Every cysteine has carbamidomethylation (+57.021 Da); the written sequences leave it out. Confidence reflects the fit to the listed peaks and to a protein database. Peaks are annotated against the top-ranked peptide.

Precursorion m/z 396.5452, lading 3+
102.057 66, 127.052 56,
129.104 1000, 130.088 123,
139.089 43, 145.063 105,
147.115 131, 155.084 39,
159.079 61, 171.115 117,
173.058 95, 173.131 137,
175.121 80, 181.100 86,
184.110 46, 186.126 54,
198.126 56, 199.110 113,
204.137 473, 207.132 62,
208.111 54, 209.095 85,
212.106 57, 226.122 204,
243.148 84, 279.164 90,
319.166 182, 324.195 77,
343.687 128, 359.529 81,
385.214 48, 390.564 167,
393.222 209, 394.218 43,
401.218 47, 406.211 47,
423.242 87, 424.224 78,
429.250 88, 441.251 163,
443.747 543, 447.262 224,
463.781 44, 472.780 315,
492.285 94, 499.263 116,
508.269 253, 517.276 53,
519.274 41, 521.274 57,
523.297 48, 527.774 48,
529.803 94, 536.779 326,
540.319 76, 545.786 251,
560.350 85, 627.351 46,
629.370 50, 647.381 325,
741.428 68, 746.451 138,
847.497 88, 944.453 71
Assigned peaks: none made
Putative peptide: unknown

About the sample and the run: Experimental condition: material: bacterial cells; medium: meat simulation medium; time: exponential growth phase. Digestion: trypsin. Instrument and fragmentation method: Q Exactive HF-X, HCD.